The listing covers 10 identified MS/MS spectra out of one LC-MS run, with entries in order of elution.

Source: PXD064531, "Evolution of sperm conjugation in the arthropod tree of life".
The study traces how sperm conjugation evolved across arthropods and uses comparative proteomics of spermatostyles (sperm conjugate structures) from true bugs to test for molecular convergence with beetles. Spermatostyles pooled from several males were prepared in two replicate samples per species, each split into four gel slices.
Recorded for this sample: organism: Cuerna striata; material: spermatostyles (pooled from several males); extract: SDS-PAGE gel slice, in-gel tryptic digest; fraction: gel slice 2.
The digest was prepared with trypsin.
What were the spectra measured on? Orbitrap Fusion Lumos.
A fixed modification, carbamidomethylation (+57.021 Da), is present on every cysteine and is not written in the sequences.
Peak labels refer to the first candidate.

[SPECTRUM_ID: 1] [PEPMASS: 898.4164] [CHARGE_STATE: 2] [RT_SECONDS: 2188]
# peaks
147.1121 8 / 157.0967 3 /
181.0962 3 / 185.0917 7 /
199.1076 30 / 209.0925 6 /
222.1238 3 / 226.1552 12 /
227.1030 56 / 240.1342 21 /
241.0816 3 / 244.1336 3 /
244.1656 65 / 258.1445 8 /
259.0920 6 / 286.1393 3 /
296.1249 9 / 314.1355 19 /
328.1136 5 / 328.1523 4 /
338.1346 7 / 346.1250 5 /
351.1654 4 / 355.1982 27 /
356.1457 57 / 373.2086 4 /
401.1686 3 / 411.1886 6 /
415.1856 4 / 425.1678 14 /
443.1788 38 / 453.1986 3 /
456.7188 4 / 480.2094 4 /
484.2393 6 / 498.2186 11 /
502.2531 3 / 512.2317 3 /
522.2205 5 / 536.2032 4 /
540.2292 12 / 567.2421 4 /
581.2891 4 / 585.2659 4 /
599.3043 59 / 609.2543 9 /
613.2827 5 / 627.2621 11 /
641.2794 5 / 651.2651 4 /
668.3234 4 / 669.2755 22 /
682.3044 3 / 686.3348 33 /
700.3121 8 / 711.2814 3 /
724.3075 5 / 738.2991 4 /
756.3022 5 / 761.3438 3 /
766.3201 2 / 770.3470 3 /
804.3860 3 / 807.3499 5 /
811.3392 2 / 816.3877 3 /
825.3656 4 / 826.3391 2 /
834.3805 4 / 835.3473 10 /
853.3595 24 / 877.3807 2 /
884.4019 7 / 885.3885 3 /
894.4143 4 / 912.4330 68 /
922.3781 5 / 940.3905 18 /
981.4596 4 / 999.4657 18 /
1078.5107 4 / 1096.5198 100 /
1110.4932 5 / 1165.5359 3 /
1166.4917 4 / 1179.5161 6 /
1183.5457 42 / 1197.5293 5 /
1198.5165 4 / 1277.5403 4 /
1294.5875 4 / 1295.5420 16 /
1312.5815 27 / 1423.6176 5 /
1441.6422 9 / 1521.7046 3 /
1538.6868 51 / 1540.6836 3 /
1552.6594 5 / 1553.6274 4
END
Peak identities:
- y1, 147.1121
- y2, 244.1656
- y3, 373.2086
- y4, 502.2531
- y5, 599.3043
- y6, 686.3348
- y8, 912.4330
- y8^2, 456.7188
- y9, 999.4657
- y10, 1096.5198
- y11, 1183.5457
- y12, 1312.5815
- y13, 1441.6422
- y14, 1538.6868
- y15^2, 834.3805
- b2, 258.1445
- b3, 355.1982
- b4, 484.2393
- b5, 613.2827
- b6, 700.3121
- b8, 884.4019
- b9, 981.4596
- b10, 1110.4932
- b11, 1197.5293
- b12, 1294.5875
- b13, 1423.6176
- b14, 1552.6594
- b15^2, 825.3656
- y2-H2O, 226.1552
- y5-H2O, 581.2891
- y6-H2O, 668.3234
- y8-H2O, 894.4143
- y10-H2O, 1078.5107
- y11-H2O, 1165.5359
- y14-NH3^2, 761.3438
- b2-H2O, 240.1342
- b6-H2O, 682.3044
- b11-H2O, 1179.5161
- b12-NH3, 1277.5403
- int. SP-CO, 157.0967
- int. SP, 185.0917
- int. EP-CO, 199.1076
- int. EP-H2O, 209.0925
- int. EP, 227.1030
- int. EE-H2O, 241.0816
- int. EE, 259.0920
- int. ESP-H2O, 296.1249
- int. ESP, 314.1355
- int. EES-H2O, 328.1136
- int. EPE-H2O, 338.1346
- int. EES, 346.1250
- int. EPE, 356.1457
- int. ESPS, 401.1686
- int. PSPE, 411.1886
- int. PEES, 443.1788
- int. PEEP, 453.1986
- int. PSPES, 498.2186
- int. PEESP, 540.2292
- int. PEESPS, 627.2621
- int. PESPEE, 669.2755
Call: KEPEESPSPESPEEPK (0.99)
Modifications: none
Theoretical neutral mass: 1794.8160 Da
Bond coverage: 15 of 15
Precursor neutral mass: 1794.818 Da
Stretches of unproven order: none

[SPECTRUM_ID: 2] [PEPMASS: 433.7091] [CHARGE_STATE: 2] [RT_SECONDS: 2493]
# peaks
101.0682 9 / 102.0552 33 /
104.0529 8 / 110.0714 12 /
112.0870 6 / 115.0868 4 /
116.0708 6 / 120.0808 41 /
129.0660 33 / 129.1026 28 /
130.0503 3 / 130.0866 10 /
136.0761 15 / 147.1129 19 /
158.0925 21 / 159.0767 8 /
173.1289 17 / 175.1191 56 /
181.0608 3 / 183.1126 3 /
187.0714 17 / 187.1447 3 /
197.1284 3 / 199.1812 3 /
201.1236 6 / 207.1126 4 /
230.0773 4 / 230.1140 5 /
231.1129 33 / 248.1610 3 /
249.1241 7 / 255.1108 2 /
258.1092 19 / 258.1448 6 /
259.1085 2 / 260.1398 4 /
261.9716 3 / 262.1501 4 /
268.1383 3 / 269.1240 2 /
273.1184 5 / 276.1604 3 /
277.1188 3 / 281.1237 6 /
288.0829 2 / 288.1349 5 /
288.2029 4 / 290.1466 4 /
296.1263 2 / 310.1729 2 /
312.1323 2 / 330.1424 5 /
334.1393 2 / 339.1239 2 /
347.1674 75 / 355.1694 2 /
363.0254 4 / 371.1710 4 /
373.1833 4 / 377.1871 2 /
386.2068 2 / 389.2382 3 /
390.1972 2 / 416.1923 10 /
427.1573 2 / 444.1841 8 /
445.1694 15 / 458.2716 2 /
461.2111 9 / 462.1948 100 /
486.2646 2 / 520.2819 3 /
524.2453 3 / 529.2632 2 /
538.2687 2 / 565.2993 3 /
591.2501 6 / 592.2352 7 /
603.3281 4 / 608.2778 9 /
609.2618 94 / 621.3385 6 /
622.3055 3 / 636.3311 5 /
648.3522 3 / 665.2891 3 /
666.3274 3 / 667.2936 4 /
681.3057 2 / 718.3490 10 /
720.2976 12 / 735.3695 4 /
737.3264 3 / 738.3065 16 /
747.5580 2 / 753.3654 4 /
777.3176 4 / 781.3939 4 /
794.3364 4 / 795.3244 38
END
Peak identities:
- y1, 147.1129
- y2, 276.1604
- y3, 389.2382
- y4, 520.2819
- y5, 621.3385
- y6, 735.3695
- b6, 720.2976
- y1-H2O, 129.1026
- y1-NH3, 130.0866
- y2-H2O, 258.1448
- y5-H2O, 603.3281
- y6-NH3, 718.3490
- imm(E), 102.0552
- imm(M), 104.0529
Call: MNTMLEK (0.90)
Modifications: none
Theoretical neutral mass: 865.4038 Da
Bond coverage: 6 of 6
Precursor neutral mass: 865.404 Da
Stretches of unproven order: none

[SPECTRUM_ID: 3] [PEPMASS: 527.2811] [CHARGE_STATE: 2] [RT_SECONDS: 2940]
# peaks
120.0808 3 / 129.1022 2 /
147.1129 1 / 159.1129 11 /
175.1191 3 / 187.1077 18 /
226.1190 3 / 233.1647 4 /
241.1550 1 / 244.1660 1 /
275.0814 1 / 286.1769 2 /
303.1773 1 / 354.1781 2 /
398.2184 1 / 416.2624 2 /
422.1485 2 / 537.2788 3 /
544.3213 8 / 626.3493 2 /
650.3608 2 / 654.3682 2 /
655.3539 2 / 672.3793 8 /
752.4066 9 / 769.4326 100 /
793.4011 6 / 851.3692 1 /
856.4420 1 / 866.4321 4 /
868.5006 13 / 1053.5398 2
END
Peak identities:
- y1, 147.1129
- y2, 244.1660
- y6, 793.4011
- y1-H2O, 129.1022
- a2, 233.1647
- imm(F), 120.0808
Call: FICNFKPK (0.90)
Modifications: only the fixed ones
Theoretical neutral mass: 1052.5477 Da
Bond coverage: 3 of 7
Precursor neutral mass: 1052.548 Da
Stretches of unproven order: F1-I2, C3-K6

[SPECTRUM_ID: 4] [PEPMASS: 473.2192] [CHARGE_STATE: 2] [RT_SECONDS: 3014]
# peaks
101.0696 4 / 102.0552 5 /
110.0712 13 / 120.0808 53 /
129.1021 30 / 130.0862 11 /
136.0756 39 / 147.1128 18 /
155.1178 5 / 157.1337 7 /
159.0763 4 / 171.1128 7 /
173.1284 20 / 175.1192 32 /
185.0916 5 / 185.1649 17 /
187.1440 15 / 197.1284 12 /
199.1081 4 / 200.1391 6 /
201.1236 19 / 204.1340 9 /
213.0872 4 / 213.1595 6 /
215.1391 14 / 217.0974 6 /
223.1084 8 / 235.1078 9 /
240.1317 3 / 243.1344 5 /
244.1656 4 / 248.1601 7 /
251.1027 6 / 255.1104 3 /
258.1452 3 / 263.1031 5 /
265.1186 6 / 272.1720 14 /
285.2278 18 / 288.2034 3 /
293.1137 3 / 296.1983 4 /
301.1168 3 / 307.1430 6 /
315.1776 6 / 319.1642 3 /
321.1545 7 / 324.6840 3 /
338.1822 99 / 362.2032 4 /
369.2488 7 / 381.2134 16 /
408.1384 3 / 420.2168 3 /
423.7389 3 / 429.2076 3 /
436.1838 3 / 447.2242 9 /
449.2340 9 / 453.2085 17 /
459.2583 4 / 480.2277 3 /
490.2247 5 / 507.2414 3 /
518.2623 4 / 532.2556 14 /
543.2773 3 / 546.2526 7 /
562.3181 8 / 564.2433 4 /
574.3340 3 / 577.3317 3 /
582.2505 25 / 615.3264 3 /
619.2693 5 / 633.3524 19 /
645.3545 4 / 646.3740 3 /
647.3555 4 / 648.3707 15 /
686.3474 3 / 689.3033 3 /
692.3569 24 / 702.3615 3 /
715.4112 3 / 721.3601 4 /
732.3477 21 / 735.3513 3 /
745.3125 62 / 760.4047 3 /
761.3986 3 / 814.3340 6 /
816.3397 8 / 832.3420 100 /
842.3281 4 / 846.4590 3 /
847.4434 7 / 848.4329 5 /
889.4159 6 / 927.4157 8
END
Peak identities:
- y1, 175.1192
- y2, 338.1822
- y3, 453.2085
- y4, 582.2505
- y5, 745.3125
- y6, 832.3420
- b2, 201.1236
- y2-NH3, 321.1545
- y3-NH3, 436.1838
- y4-H2O, 564.2433
- y6-H2O, 814.3340
- a2, 173.1284
- int. YED, 408.1384
- imm(E), 102.0552
- imm(Y), 136.0756
Call: LSYEDYR (0.99)
Modifications: none
Theoretical neutral mass: 944.4240 Da
Bond coverage: 6 of 6
Precursor neutral mass: 944.424 Da
Stretches of unproven order: none

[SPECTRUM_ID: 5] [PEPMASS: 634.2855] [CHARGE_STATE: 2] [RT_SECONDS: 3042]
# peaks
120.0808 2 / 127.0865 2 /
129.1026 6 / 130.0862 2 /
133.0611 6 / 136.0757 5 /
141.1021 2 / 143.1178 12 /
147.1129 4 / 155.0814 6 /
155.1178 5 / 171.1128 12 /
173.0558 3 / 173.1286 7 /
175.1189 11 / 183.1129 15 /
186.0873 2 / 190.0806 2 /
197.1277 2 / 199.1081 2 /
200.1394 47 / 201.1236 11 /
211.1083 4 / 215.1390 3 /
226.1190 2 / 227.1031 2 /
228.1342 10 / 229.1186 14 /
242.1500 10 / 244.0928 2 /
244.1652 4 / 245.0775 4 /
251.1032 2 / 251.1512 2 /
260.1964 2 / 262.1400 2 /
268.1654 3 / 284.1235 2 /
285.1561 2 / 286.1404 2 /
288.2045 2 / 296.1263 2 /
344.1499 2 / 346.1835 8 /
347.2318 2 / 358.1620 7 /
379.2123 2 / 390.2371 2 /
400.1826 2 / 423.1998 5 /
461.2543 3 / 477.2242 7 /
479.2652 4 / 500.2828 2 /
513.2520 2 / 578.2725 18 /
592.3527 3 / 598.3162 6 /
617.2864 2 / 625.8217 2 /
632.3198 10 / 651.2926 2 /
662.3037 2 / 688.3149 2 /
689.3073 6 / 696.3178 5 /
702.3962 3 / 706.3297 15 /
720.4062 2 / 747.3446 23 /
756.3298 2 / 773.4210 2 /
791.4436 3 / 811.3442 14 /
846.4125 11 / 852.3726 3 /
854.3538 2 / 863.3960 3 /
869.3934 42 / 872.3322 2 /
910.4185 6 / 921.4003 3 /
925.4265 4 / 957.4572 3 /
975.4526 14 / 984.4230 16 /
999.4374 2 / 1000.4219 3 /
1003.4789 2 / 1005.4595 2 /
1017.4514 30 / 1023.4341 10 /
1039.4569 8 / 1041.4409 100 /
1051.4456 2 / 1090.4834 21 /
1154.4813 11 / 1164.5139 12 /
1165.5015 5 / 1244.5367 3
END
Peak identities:
- y1, 175.1189
- y2, 288.2045
- y5, 696.3178
- y6, 811.3442
- y7, 910.4185
- y8, 1039.4569
- y9, 1154.4813
- b2, 229.1186
- b3, 358.1620
- y5-CH4SO, 632.3198
- y6-CH4SO, 747.3446
- y7-CH4SO, 846.4125
- y8-CH4SO, 975.4526
- y9-CH4SO, 1090.4834
- b2-H2O, 211.1083
- a2, 201.1236
Call: IDEVDCM(+15.99)TLR (0.90)
Modifications: oxidation on M7
Theoretical neutral mass: 1266.5584 Da
Bond coverage: 7 of 9
Precursor neutral mass: 1266.556 Da
Stretches of unproven order: C6-T8
Probable second peptide in the scan: NLGDYQTMGNR [z=2] - b2 228.1342, b3 285.1561, y3 346.1835, b4 400.1826, y4 477.2242, y5 578.2725, y6 706.3297, y7 869.3934, y8 984.4230, y9 1041.4409

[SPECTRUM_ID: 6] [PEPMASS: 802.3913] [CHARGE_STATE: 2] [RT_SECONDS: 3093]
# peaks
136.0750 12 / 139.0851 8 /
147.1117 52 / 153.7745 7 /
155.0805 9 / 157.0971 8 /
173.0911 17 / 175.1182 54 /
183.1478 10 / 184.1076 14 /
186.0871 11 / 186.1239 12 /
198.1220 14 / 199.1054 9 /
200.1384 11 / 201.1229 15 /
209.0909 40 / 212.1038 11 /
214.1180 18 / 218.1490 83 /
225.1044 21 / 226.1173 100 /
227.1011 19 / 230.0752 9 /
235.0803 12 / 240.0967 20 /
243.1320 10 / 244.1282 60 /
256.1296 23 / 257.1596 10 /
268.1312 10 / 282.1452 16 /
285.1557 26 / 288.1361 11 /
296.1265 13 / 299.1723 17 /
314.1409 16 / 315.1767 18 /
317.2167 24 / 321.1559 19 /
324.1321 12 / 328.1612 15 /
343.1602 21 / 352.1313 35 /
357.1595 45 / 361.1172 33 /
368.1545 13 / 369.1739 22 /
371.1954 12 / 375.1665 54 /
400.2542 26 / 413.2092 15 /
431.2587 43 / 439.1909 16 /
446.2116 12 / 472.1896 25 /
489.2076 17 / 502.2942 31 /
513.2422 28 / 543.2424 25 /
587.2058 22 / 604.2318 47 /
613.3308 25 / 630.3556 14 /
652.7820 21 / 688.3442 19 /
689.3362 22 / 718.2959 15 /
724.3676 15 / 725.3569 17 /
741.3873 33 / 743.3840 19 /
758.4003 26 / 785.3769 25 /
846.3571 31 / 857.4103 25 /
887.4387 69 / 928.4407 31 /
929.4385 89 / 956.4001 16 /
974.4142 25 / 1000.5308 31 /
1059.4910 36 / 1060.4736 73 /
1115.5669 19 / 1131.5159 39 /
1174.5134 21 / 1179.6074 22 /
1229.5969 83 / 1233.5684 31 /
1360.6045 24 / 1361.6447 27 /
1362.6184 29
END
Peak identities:
- y1, 147.1117
- y2, 218.1490
- y3, 317.2167
- y4, 431.2587
- y5, 502.2942
- y6, 630.3556
- y7, 758.4003
- y8, 887.4387
- y9, 1000.5308
- y10, 1115.5669
- y11, 1229.5969
- b2, 244.1282
- b3, 375.1665
- b4, 489.2076
- b5, 604.2318
- b7, 846.3571
- b8, 974.4142
- y2-H2O, 200.1384
- y2-NH3, 201.1229
- y6-NH3, 613.3308
- y7-NH3, 741.3873
- y7-NH3^2, 371.1954
- b2-H2O, 226.1173
- b2-NH3, 227.1011
- b3-H2O, 357.1595
- b4-NH3, 472.1896
- b5-NH3, 587.2058
- b8-H2O, 956.4001
- int. ANV, 285.1557
- int. QAN, 314.1409
- int. QQA, 328.1612
- int. NDL, 343.1602
- int. MND, 361.1172
- int. QANV, 413.2092
Call: DKMNDLEQQANVAK (0.99)
Modifications: none
Theoretical neutral mass: 1602.7672 Da
Bond coverage: 12 of 13
Precursor neutral mass: 1602.768 Da
Stretches of unproven order: D1-K2

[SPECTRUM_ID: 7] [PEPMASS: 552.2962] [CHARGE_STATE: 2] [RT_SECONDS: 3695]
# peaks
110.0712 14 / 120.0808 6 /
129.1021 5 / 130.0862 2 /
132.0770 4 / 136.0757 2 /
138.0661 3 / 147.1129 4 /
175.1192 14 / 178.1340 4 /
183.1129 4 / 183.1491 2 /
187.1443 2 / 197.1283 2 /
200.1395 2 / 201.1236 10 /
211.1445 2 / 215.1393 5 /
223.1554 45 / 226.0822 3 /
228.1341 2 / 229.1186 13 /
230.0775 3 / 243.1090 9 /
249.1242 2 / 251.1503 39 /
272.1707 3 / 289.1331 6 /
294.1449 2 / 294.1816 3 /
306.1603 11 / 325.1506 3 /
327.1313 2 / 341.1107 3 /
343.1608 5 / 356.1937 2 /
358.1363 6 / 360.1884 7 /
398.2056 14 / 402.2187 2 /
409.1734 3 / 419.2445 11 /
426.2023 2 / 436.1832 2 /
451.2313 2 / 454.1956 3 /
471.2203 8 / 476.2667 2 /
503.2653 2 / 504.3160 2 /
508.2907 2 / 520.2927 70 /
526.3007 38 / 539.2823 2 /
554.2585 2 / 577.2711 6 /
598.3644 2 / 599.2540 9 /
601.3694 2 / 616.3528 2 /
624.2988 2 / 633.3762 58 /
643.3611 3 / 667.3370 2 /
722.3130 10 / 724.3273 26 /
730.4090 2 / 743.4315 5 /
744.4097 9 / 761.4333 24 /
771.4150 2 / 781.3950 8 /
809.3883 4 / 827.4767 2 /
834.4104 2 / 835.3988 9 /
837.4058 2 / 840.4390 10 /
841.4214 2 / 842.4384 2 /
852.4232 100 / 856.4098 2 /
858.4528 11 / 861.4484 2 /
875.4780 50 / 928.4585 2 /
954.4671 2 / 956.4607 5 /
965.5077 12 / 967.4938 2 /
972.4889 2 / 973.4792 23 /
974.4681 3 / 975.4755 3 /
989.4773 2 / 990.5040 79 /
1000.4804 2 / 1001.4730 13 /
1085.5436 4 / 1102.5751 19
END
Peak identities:
- y1, 175.1192
- y2, 306.1603
- y3, 419.2445
- y4, 520.2927
- y5, 633.3762
- y6, 761.4333
- y7, 875.4780
- y8, 990.5040
- b2, 229.1186
- b3, 343.1608
- b4, 471.2203
- y2-NH3, 289.1331
- y3-NH3, 402.2187
- y4-NH3, 503.2653
- y5-NH3, 616.3528
- y6-H2O, 743.4315
- y6-NH3, 744.4097
- y7-NH3, 858.4528
- y8-H2O, 972.4889
- y8-NH3, 973.4792
- b3-H2O, 325.1506
- b4-NH3, 454.1956
- b6-H2O, 667.3370
- a2, 201.1236
- int. IT-CO, 187.1443
- int. IT-H2O, 197.1283
- int. IT, 215.1393
- int. DN, 230.0775
- int. NQ, 243.1090
- int. NQI, 356.1937
- int. DNQ, 358.1363
Call: IDNQITIMR (0.99)
Modifications: none
Theoretical neutral mass: 1102.5805 Da
Bond coverage: 8 of 8
Precursor neutral mass: 1102.578 Da
Stretches of unproven order: none

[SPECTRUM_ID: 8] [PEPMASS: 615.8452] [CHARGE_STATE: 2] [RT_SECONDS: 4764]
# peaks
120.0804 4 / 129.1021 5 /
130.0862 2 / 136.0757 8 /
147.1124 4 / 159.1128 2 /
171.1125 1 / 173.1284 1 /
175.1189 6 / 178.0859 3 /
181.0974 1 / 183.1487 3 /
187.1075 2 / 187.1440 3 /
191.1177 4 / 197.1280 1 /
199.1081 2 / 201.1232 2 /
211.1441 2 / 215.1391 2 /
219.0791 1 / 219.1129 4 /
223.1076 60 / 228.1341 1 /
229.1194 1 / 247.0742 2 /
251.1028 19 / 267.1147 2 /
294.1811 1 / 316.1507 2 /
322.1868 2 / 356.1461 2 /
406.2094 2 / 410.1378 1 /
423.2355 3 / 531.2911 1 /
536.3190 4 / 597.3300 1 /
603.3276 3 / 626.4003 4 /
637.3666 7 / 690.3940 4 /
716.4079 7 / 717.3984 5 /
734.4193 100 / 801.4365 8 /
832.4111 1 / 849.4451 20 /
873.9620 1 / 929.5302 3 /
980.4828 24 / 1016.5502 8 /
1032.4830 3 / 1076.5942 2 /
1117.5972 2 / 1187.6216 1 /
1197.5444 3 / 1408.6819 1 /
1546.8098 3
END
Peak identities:
- y1, 175.1189
- y4, 603.3276
- y5, 716.4079
- y7, 929.5302
- y8, 1016.5502
- y9, 1117.5972
- b2, 215.1391
- b2-H2O, 197.1280
- a2, 187.1440
Call: ITSNVLWIER (0.90)
Modifications: none
Theoretical neutral mass: 1229.6768 Da
Bond coverage: 6 of 9
Precursor neutral mass: 1229.676 Da
Stretches of unproven order: N4-V5, W7-E9
Probable second peptide in the scan: SYMDPTLTFR [z=2] - b2 251.1028, y2 322.1868, y3 423.2355, y4 536.3190, y5 637.3666, y6 734.4193, y7 849.4451, y8 980.4828

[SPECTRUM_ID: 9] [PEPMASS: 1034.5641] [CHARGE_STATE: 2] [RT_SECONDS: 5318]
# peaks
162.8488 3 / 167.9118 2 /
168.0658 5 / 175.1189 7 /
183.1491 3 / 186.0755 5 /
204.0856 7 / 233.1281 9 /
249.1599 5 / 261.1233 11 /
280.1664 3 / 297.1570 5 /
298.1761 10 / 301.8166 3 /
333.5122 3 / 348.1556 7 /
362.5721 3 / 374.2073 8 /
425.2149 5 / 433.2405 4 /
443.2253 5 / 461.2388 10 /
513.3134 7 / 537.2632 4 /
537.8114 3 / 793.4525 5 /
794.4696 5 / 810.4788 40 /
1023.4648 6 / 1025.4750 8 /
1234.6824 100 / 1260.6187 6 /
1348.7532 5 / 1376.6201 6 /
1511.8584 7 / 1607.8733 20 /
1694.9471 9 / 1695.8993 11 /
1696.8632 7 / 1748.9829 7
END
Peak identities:
- y1, 175.1189
- y8, 810.4788
- y12, 1234.6824
- y15, 1607.8733
- y16, 1694.9471
- b2, 261.1233
- b3, 374.2073
- b4, 461.2388
- y8-NH3, 793.4525
- b4-H2O, 443.2253
- a2, 233.1281
- int. PIS-H2O, 280.1664
- int. PAQ, 297.1570
- int. PIS, 298.1761
- int. SPY, 348.1556
- int. PAQQ, 425.2149
Call: YPISPYLPAQQPPTGAVLR (0.90)
Modifications: none
Theoretical neutral mass: 2067.1153 Da
Bond coverage: 6 of 18
Precursor neutral mass: 2067.114 Da
Stretches of unproven order: Y1-P2, P5-L7, P8-Q11, P12-L18

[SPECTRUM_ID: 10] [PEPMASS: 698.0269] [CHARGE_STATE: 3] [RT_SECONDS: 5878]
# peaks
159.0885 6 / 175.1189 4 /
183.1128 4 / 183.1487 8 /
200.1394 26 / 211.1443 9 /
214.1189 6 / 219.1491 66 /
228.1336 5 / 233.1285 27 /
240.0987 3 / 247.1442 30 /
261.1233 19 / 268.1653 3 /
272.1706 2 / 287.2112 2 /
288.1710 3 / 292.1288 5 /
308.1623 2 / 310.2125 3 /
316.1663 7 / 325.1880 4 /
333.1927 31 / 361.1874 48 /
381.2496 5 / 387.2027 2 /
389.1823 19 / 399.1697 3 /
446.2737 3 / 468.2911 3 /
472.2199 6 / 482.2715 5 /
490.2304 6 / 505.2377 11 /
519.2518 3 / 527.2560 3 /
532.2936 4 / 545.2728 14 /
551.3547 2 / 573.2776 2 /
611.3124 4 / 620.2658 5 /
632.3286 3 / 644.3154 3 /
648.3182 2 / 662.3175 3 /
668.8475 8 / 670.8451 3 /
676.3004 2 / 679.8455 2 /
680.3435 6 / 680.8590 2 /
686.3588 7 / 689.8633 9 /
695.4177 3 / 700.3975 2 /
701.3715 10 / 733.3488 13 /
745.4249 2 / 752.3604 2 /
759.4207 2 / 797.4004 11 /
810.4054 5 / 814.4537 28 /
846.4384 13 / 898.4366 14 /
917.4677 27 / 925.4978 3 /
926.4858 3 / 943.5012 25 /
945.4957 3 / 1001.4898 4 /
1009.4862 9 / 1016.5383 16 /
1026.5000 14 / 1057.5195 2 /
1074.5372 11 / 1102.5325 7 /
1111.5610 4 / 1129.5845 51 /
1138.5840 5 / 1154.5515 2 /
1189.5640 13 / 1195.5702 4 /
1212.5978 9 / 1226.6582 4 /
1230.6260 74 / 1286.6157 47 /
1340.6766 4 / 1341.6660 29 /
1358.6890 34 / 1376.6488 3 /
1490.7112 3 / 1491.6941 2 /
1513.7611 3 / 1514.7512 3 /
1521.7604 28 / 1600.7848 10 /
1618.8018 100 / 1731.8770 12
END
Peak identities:
- y2, 333.1927
- y4, 545.2728
- y5, 701.3715
- y6, 814.4537
- y7, 943.5012
- y8, 1129.5845
- y9, 1230.6260
- y10, 1358.6890
- y10^2, 679.8455
- y11, 1521.7604
- y12, 1618.8018
- y13, 1731.8770
- b2, 247.1442
- b3, 361.1874
- y2-NH3, 316.1663
- y4-H2O, 527.2560
- y7-H2O, 925.4978
- y8-H2O, 1111.5610
- y10-H2O, 1340.6766
- y10-NH3, 1341.6660
- y10-H2O^2, 670.8451
- y12-H2O, 1600.7848
- a2, 219.1491
- int. LP-CO, 183.1487
- int. NL-CO, 200.1394
- int. LP, 211.1443
- int. VN, 214.1189
- int. NL, 228.1336
- int. PY-CO, 233.1285
- int. PY, 261.1233
- int. YQ, 292.1288
- int. NLP, 325.1880
- int. PYQ, 389.1823
- int. PDW, 399.1697
- int. LRPD, 482.2715
- int. PYQT, 490.2304
Call: FVNLPYQTWELRPDWK (0.99)
Modifications: none
Theoretical neutral mass: 2091.0578 Da
Bond coverage: 12 of 15
Precursor neutral mass: 2091.059 Da
Stretches of unproven order: F1-V2, P13-D14, W15-K16
Probable second peptide in the scan: GLPLVAIIDGGSER [z=2] - y1 175.1189, b3 268.1653, b4 381.2496, y5 505.2377, b6 551.3547, y6 620.2658, y7 733.3488, y9 917.4677, y10 1016.5383